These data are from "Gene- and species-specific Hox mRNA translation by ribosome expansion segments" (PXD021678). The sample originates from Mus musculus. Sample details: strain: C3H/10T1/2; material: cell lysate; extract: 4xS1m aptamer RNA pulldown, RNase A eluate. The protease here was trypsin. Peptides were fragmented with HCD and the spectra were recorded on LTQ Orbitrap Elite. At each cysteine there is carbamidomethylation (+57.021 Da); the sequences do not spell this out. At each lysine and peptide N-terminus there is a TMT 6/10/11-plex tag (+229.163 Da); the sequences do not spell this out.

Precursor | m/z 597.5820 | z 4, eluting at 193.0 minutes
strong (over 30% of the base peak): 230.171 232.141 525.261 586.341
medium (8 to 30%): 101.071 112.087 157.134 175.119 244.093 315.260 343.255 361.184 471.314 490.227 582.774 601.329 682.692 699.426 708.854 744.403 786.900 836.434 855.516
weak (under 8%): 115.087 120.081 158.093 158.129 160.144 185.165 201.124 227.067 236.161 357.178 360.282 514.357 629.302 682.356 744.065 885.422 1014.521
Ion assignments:
imm Q: 101.071
imm R-NH3: 112.087
imm F: 120.081
y1-NH3: 158.093
y1: 175.119
tag ion: 230.171
y2: 232.141
int(QD): 244.093
a1: 315.260
b1: 343.255
int(QDI): 357.178
y3: 361.184
b2: 471.314
y4: 490.227
y9²⁺: 525.261
y10²⁺: 582.774
b3: 586.341
y16³⁺: 601.329
y5-NH3: 629.302
y18³⁺: 682.356
y18³⁺+i: 682.692
b4: 699.426
y12-NH3²⁺: 708.854
y14-NH3²⁺: 786.900
y15-NH3²⁺: 836.434
b6: 855.516
y8-NH3: 885.422
y18-NH3²⁺: 1014.521
Possible peptides:
1) IQDIVGVLRDFGAQREEGR (prob. 99%)
Molecular formula: C100[13C]4H172N31[15N]O32; Theoretical neutral mass: 2386.2920 Da; Precursor error: +2.9 ppm; Share of listed intensity explained: 85%; Backbone bonds with an ion: 11 of 18; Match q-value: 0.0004; Taxon: Mus musculus; Neutral mass: 2386.299 Da; Residues the ladder does not order: V5-G6, V7-R9, F11-R15